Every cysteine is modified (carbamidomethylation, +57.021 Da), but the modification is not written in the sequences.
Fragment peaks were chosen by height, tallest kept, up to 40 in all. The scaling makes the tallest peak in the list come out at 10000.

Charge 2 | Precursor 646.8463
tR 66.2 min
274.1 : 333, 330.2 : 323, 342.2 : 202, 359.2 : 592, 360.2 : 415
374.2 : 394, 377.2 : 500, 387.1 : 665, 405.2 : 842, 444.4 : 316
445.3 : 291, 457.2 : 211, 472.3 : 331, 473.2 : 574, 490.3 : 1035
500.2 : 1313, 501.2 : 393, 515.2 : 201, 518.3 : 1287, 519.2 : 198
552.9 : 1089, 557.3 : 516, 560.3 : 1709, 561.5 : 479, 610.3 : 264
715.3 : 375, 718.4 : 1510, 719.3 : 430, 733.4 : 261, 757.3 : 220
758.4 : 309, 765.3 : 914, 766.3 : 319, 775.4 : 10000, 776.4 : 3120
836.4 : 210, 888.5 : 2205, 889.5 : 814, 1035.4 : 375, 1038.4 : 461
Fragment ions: {"y3 +NLK": 374.2, "y5 +GE": 560.3, "y7 +AS": 718.4, "y8 +G": 775.4, "y9 +L": 888.5, "y10 +F": 1035.4, "b4": 405.2, "b5 +L": 518.3, "b8 +GAS": 733.4, "y8-H2O": 757.3, "y8-NH3": 758.4, "y11-H2O^2": 552.9, "b4-H2O": 387.1, "b5-H2O": 500.2, "b6-H2O": 557.3, "b8-H2O": 715.3, "a4": 377.2, "a5": 490.3, "b5 isotope": 519.2, "y5 isotope": 561.5, "y7 isotope": 719.3, "y8 isotope": 776.4, "y9 isotope": 889.5}
Interpretation: LGSFLGASGENLK (0.99)
PTMs: none
Formula: C57H93N15O19
Matched intensity: 82%
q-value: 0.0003
From protein: Small ribosomal subunit protein uS3 (rpsC, Q601K8)
Protein positions: 74-86
Species: Mesomycoplasma hyopneumoniae
Residues the ladder does not order: L1-S3, A7-S8, G9-E10, N11-K13

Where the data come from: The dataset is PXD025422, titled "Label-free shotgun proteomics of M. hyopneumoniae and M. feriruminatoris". The study's record names Mesomycoplasma hyopneumoniae 232 and Mycoplasma feriruminatoris. The sample: strain: 232; material: cells; medium: Hayflick medium without glucose with 0.5% sodium pyruvate; time: 48 h growth. The proteins had been digested by trypsin. The measurements used LTQ Orbitrap Velos as the mass spectrometer and CID for fragmentation. Fragments were measured at unit resolution, so match them within 0.5 m/z.